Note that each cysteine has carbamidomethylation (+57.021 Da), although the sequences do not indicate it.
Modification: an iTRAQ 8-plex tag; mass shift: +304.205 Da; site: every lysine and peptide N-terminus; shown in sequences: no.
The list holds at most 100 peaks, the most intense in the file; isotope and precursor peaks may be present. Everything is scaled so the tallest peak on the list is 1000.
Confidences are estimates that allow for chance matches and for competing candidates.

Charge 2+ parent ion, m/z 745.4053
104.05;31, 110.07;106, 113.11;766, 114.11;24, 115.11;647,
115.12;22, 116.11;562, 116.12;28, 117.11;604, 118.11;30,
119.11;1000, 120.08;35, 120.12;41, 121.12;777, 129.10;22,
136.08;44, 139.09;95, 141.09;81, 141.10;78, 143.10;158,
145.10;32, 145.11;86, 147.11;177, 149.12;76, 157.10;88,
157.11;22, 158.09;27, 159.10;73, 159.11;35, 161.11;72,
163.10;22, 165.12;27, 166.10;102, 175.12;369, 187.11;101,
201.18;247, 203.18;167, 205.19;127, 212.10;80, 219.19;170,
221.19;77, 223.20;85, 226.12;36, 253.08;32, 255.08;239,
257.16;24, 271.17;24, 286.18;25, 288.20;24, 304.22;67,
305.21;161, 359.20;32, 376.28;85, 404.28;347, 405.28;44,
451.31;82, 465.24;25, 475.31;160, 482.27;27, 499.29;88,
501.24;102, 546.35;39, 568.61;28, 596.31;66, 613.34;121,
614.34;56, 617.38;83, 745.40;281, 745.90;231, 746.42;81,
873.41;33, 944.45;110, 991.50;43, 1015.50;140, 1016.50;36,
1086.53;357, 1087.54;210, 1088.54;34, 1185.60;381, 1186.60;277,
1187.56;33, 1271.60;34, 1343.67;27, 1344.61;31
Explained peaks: 175.12 y1 +R, 288.20 y2 +L, 499.29 y4 +PN, 613.34 y5 +N, 873.41 y7 +ME, 944.45 y8 +A, 1015.50 y9 +A, 1086.53 y10 +A, 404.28 b1 +V, 475.31 b2 +A, 546.35 b3 +A, 617.38 b4 +A, 991.50 b7 +MEN, 157.11 y1-18, 158.09 y1-17, 271.17 y2-17, 482.27 y4-17, 596.31 y5-17, 376.28 a1, 745.40 parent^2, 212.10 int. NP, 104.05 immonium M, 305.21 cleaved tag, 113.11 tag reporter, 114.11 tag reporter, 115.11 tag reporter, 115.12 tag reporter, 116.11 tag reporter, 116.12 tag reporter, 117.11 tag reporter, 118.11 tag reporter, 119.11 tag reporter, 120.12 tag reporter, 121.12 tag reporter, 405.28 b1 iso1, 614.34 y5 iso1, 745.90 parent^2 iso1, 1016.50 y9 iso1, 1087.54 y10 iso1, 1088.54 y10 iso2
Ranking: {"VAAAMENPNLR": "very strong"}
Chemical formula: C56[13C]7H108N19[15N]O19S; Calculated monoisotopic mass: 1488.8026 Da; Intensity explained: 67%; Cleavages seen: 8 of 10; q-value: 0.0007; Neutral mass: 1488.796 Da; Order not fixed by the main ion series: M5-E6, P8-N9

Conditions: Digestion: trypsin. The data come from Q Exactive.